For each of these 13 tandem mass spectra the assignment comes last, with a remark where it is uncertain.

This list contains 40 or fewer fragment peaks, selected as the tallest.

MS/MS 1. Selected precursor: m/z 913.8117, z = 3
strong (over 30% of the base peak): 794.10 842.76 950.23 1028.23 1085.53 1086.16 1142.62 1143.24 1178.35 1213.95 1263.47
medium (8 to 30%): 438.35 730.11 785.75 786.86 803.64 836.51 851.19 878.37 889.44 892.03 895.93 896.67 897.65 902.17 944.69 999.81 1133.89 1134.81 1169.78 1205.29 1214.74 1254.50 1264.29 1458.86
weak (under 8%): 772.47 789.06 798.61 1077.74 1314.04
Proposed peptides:
  LTVAANN(+0.98)GVAQIKPTNSGLYTTVYDK, probability 75%
Ions assigned:
b5-H2O 438.35
y13^2 730.11
y22^3 or y14-NH3^2 785.75
y14^2 794.10
y24^3 842.76
y7 889.44
y17^2 950.23
y18^2 999.81
y19^2 1028.23
y20^2 1085.53
y21^2 1142.62
y22^2 1178.35
y23^2 1213.95
y24^2 1263.47
y25^2 1314.04
y13 1458.86

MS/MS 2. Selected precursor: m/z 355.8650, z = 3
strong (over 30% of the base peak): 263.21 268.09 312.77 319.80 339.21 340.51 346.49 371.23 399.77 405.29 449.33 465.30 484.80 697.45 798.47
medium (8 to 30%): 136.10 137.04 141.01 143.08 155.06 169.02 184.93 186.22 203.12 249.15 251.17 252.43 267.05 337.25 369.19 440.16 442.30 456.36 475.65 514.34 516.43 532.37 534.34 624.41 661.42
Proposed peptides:
  PAVTYEHIK(+8.01), probability 99%
PTMs: a heavy SILAC label on K9 | Calculated monoisotopic mass: 1064.5746 Da | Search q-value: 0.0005 | Source protein: Queuine tRNA-ribosyltransferase (tgt, A6QHI1)
Ions assigned:
imm Y 136.10
a2 141.01
y1 155.06
b2 169.02
y3^2 203.12
y2-NH3 or b3-NH3 251.17
y6^3 or b5^2 267.05
y2 or b3 268.09
b4 369.19
y6^2 or b7^2 399.77
y3 405.29
y7^2 449.33
b8^2 456.36
y8^2 484.80
b5-H2O 514.34
b5 532.37
y4 534.34
b6 661.42
y5 697.45
y6 or b7 798.47

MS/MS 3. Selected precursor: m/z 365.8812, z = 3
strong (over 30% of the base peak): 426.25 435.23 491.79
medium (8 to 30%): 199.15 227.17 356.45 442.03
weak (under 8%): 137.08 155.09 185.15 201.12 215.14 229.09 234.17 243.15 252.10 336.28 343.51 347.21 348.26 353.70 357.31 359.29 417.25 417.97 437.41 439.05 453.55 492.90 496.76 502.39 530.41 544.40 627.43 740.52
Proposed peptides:
  IIEIYHATK(+8.01), probability 99%
PTMs: a heavy SILAC label on K9 | Calculated monoisotopic mass: 1094.6215 Da | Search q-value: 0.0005 | Source protein: 5-methyltetrahydrofolate-homocysteine methyltransferase (metH, A0A0H3KAS5)
Ions assigned:
a2 199.15
b2 227.17
b3 356.45
b3 iso1 357.31
y7-H2O^2 426.25
y7^2 435.23
y8^2 491.79
y5 627.43

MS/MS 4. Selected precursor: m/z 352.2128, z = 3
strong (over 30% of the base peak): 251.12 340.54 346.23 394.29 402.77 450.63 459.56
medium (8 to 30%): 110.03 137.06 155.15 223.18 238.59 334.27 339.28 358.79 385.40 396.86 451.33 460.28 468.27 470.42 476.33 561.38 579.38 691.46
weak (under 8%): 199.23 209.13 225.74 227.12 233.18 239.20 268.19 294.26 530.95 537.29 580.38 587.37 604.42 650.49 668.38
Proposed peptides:
  HLLSQHALK(+8.01), probability 99%
PTMs: a heavy SILAC label on K9 | Calculated monoisotopic mass: 1053.6175 Da | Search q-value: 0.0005 | Source protein: Uncharacterized protein (NWMN_1521, A0A0H3K8H8)
Ions assigned:
imm H 110.03
y1-H2O 137.06
y1 155.15
a2 223.18
b2-H2O 233.18
y4^2 238.59
b2 251.12
y2 268.19
y3 339.28
b6^2 358.79
b7-H2O^2 385.40
b7^2 394.29
y7^2 402.77
b8^2 450.63
b4 451.33
y8^2 459.56
y4 476.33
b5-H2O 561.38
b5 579.38
b5 iso1 580.38
y5-NH3 587.37
y5 604.42
y6 691.46

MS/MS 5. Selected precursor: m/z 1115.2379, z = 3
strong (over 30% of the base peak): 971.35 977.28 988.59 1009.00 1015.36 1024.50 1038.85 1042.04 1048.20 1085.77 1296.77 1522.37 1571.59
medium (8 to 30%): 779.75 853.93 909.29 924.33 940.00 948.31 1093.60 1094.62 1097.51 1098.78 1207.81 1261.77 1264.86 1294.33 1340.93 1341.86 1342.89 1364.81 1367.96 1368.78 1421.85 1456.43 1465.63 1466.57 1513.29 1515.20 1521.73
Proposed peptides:
  TPSFSVNRPGEETGVTFAGIPLGHEFNSLVLA, probability 90%
PTMs: none | Calculated monoisotopic mass: 3342.6885 Da | Source protein: Alkyl hydroperoxide reductase subunit F (ahpF, P66012) | Peptide ends: one end was not made by the enzyme
Ions assigned:
b15^2 779.75
y26^3 909.29
b27^3 948.31
y28^3 or y19^2 971.35
b28^3 977.28
b20^2 1024.50
b30^3 1048.20
b31^3 1085.77
y12 1296.77
b26^2 1364.81
b27^2 1421.85
y28^2 or b28-H2O^2 1456.43
b28^2 1465.63
b29^2 1521.73
b30^2 1571.59

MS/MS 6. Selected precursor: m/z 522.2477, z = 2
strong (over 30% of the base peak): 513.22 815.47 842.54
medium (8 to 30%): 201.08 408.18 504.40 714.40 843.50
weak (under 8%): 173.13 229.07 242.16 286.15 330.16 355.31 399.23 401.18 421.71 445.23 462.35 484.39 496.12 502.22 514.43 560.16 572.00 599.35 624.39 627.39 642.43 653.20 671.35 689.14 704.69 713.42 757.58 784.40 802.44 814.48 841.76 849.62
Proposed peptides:
  DLTDDELGR(+10.01), probability 99%
PTMs: a heavy SILAC label on R9 | Calculated monoisotopic mass: 1042.4806 Da | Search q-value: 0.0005 | Source protein: Small ribosomal subunit protein uS13 (rpsM, A6QJ68)
Ions assigned:
a2 201.08
b2 229.07
y2 242.16
b3 330.16
y3 355.31
y7-H2O^2 399.23
y7^2 408.18
b4 445.23
y4 484.39
parent-H2O^2 513.22
y5 599.35
b6-H2O 671.35
y6 714.40
b7-H2O 784.40
b7 802.44
y7 815.47

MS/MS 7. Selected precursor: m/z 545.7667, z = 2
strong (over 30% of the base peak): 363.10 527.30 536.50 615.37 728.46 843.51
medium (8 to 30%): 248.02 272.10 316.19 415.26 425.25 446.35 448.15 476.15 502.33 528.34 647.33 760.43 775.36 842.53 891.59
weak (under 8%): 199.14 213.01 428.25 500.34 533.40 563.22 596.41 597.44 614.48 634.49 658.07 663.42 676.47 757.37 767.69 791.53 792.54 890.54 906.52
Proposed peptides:
  SC(+57.02)DISLVMR(+10.01), probability 99%
PTMs: carbamidomethylation on C2 and a heavy SILAC label on R9 | Calculated monoisotopic mass: 1089.5186 Da | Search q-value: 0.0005 | Source protein: Capsular polysaccharide biosynthesis protein CapO (capO, A0A0H3K6C8)
Ions assigned:
b2 248.02
y2 316.19
b3 363.10
y3 415.26
b4 476.15
y8^2 502.33
y4 528.34
parent-H2O^2 536.50
b5 563.22
y5 615.37
y6 728.46
b7-H2O 757.37
b7 775.36
y7 843.51
b8 906.52

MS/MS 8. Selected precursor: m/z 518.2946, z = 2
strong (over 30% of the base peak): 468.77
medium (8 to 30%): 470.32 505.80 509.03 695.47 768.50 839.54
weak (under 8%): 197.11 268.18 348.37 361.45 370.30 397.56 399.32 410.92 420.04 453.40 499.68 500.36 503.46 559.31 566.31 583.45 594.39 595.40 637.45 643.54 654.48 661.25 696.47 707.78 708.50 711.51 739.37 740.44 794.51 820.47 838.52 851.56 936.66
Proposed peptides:
  VPAGGALAVDR(+10.01), probability 99%
PTMs: a heavy SILAC label on R11 | Calculated monoisotopic mass: 1034.5748 Da | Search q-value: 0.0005 | Source protein: Methylenetetrahydrofolate--tRNA-(uracil-5-)-methyltransferase TrmFO (trmFO, A6QGF1)
Ions assigned:
b2 197.11
b3 268.18
y3 399.32
y10^2 468.77
y4 470.32
parent-H2O^2 509.03
y5 583.45
y6 654.48
a9 708.50
y7 711.51
y8 768.50
y9 839.54
b10 851.56
y10 936.66

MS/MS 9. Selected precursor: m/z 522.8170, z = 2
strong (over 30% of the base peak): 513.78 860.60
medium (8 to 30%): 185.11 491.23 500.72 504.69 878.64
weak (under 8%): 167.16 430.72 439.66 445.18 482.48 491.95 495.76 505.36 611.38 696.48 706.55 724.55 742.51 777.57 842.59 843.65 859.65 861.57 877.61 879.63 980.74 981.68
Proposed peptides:
  R(+10.01)TASGQLK(+8.01)R(+10.01), probability 99%
PTMs: a heavy SILAC label on R1, a heavy SILAC label on K8 and a heavy SILAC label on R9 | Calculated monoisotopic mass: 1043.6194 Da | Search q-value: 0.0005 | Source protein: Large ribosomal subunit protein bL35 (rpmI, A6QHL3)
Ions assigned:
y1-H2O 167.16
y1 185.11
parent-H2O^2 513.78
b6 611.38
a7 696.48
b7 724.55
y7 777.57
b8-H2O 842.59
b8 860.60
y8 878.64
y8 iso1 879.63

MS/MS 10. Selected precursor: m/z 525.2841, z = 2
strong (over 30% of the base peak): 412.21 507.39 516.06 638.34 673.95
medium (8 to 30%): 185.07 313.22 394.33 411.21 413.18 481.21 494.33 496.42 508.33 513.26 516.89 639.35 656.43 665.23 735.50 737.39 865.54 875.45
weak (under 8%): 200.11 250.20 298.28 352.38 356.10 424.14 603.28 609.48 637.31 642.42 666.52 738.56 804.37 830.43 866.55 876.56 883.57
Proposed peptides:
  GVAR(+10.01)EDVQR(+10.01), probability 99%
PTMs: a heavy SILAC label on R4 and a heavy SILAC label on R9 | Calculated monoisotopic mass: 1048.5528 Da | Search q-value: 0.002 | Source protein: Elongation factor Tu (tuf, A6QEK0)
Ions assigned:
y1 185.07
a3 200.11
y2 313.22
b4 or y3-H2O 394.33
y3 412.21
y3 iso1 413.18
parent-H2O^2 516.06
b6 638.34
b6 iso1 639.35
y5 656.43
b7 737.39
b7 iso1 738.56
y6-H2O 804.37
b8 865.54
b8 iso1 866.55
y7-H2O 875.45

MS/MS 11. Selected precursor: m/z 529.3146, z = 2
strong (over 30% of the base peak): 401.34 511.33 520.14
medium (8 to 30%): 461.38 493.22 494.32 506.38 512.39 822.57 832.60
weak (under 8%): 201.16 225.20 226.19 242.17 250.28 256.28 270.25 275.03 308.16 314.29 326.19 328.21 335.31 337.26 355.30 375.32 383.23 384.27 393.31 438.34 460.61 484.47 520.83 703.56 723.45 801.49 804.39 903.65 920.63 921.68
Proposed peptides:
  K(+8.01)VVSR(+10.01)DEAK(+8.01), probability 99%
PTMs: a heavy SILAC label on K1, a heavy SILAC label on R5 and a heavy SILAC label on K9 | Calculated monoisotopic mass: 1056.6138 Da | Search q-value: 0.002 | Source protein: Threonine--tRNA ligase (thrS, A6QHL6)
Ions assigned:
b3 335.31
y3-H2O 337.26
y3 355.30
y8^2 461.38
parent-H2O^2 520.14
b6 703.56
y7 822.57
b7 832.60
y8 921.68

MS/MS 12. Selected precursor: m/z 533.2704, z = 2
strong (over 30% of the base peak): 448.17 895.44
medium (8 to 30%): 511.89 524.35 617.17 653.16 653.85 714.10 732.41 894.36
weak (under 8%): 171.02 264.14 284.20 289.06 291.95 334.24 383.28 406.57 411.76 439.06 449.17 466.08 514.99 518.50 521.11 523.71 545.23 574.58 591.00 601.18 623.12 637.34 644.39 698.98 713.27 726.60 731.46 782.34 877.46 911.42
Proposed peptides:
  GIYDSFVEK(+8.01), probability 99%
PTMs: a heavy SILAC label on K9 | Calculated monoisotopic mass: 1064.5270 Da | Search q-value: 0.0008 | Source protein: Glucokinase (glk, A0A0H3K8S3)
Ions assigned:
b2 171.02
y2 284.20
b3 334.24
y3 383.28
y7^2 448.17
b4 449.17
parent-H2O^2 524.35
y5 617.17
y6 732.41
b7 782.34
y7-H2O 877.46
b8-NH3 894.36
y7 895.44
b8 911.42

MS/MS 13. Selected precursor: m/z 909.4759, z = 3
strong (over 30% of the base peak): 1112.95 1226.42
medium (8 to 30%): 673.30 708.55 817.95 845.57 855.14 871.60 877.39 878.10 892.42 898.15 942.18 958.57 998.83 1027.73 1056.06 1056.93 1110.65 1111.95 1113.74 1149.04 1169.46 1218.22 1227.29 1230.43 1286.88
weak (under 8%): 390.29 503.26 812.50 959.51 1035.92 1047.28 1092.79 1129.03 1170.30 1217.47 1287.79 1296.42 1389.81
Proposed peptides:
  FQNIIDIEHQLK(+8.01)EHQGDLEYLK(+8.01), probability 99%
PTMs: a heavy SILAC label on K12 and a heavy SILAC label on K22 | Calculated monoisotopic mass: 2725.4046 Da | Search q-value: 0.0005 | Source protein: Carbamoyl phosphate synthase large chain (carB, A6QGA4)
Ions assigned:
b3 390.29
b4 503.26
y5 673.30
y20^3 817.95
y7 845.57
y14^2 or b14^2 877.39
y15^2 942.18
y16^2 998.83
b17^2 1027.73
y17-H2O^2 1047.28
y17^2 1056.06
y9 or b9 1110.65
y18^2 1112.95
b19^2 1149.04
y19^2 1169.46
y20^2 1226.42
b20^2 1230.43
b21^2 1286.88

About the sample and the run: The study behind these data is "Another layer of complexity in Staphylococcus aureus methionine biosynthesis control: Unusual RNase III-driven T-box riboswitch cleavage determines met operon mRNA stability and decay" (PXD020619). The analysed material came from Staphylococcus aureus subsp. aureus str. Newman. Proteins were subjected to digestion with trypsin. MS2 resolution: low (0.5 m/z tolerance).